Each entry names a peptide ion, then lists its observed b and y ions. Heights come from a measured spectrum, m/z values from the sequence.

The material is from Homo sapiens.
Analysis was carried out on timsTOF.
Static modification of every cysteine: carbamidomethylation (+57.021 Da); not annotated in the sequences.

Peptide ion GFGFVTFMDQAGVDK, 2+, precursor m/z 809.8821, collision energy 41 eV
205.097 51 b2
262.119 45 b3
262.140 41 y2
361.208 19 y3
409.187 61 b4
418.230 77 y4
489.267 58 y5
508.255 57 b5
609.303 39 b6
617.325 54 y6
732.352 36 y7
756.372 20 b7
863.393 40 y8
887.412 22 b8
1002.439 14 b9
1010.461 98 y9
1111.509 100 y10
1201.535 21 b11
1210.577 40 y11
1414.667 4 y13

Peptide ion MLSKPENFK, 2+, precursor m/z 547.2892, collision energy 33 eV
408.224 69 y3
634.320 100 y5
762.414 48 y6
849.446 98 y7
962.531 86 y8

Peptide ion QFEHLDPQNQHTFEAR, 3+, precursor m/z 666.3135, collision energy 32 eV
380.690 80 y6++
405.177 63 b3
444.720 54 y7++
498.233 47 b8++
522.267 24 y4
614.297 65 y10++
619.283 50 b10++
623.315 51 y5
655.320 76 b5
671.810 82 y11++
728.352 45 y12++
738.337 72 b12++
760.374 100 y6
770.347 34 b6
796.882 60 y13++
861.403 60 y14++
888.432 34 y7
911.911 66 b15++
1002.475 16 y8

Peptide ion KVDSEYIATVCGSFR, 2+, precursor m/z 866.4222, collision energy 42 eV
466.241 20 y4
559.272 22 b5
626.271 41 y5
722.336 43 b6
725.340 100 y6
826.388 36 y7
835.420 18 b7
897.425 40 y8
906.457 30 b8
1010.509 20 y9
1173.572 27 y10
1266.604 31 b11
1302.615 17 y11

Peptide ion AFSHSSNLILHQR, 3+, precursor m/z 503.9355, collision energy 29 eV
303.178 40 y2
390.248 62 y6++
422.701 53 b8++
440.236 31 y3
530.236 34 b5
534.301 22 y9++
553.320 100 y4
602.831 59 y10++
646.347 23 y11++
666.405 33 y5
731.311 59 b7
844.395 41 b8
980.564 30 y8
1067.596 14 y9

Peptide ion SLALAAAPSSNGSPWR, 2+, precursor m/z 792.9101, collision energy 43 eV
385.245 100 b4
456.282 90 b5
527.319 64 b6
1058.501 51 y10
1129.538 24 y11
1200.576 26 y12